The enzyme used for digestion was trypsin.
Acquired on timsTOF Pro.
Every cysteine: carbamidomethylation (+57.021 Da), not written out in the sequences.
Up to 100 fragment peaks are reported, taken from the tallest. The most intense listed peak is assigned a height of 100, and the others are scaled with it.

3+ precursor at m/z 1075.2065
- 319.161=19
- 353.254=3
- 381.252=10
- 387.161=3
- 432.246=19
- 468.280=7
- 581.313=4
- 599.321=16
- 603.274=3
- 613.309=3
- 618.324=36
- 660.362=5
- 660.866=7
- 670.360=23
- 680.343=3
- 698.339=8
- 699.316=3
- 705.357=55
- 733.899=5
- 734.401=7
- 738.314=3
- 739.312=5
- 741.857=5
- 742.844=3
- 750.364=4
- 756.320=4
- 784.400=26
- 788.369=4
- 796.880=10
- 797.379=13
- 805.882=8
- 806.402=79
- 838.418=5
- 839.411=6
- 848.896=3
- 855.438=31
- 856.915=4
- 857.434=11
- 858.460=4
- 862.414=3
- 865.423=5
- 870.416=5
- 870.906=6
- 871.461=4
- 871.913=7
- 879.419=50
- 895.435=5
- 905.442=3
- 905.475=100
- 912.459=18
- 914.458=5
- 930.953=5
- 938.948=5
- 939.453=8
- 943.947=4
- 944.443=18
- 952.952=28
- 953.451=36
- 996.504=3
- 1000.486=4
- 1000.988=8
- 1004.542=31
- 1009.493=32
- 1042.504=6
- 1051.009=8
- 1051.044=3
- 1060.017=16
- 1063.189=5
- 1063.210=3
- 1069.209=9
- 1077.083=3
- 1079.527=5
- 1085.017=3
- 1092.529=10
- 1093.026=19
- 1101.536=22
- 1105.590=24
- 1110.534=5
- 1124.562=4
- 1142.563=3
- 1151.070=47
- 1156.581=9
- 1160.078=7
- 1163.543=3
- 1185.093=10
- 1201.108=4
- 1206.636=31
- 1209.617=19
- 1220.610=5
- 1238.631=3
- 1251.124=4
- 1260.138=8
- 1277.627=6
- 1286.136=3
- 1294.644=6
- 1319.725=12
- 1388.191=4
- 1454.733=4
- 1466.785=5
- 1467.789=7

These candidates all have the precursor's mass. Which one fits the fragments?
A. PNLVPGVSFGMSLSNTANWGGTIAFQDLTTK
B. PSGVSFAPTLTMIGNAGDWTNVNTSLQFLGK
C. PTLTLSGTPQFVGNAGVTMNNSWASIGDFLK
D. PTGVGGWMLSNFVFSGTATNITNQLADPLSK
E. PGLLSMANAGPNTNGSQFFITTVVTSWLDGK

Choose E, PGLLSMANAGPNTNGSQFFITTVVTSWLDGK. b and y ion matches: 0 for A, 0 for B, 3 for C, 0 for D and 26 for E.

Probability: 99%
Matched peaks: y3 (319.161); a4 (353.254); b4 (381.252); int. NTNG (387.161); y4 (432.246); b5 (468.280); b6-18 (581.313); b6 (599.321); y5 (618.324); y12^2+ (660.362); y12^2+ isotope (660.866); b7 (670.360); y6 (705.357); y13^2+ (733.899); y13^2+ isotope (734.401); b8 (784.400); y7 (806.402); b9-17 (838.418); b9 (855.438); y15^2+ (871.461); b10-17 (895.435); y8 (905.475); b10 (912.459); y9 (1004.542); y19^2+ (1051.044); precursor-18^3+ (1069.209); y10 (1105.590); y21^2+ (1156.581); y22^2+ (1185.093); y11 (1206.636); y23^2+ (1220.610); y24^2+ (1277.627); y12 (1319.725); y13 (1466.785); y13 isotope (1467.789)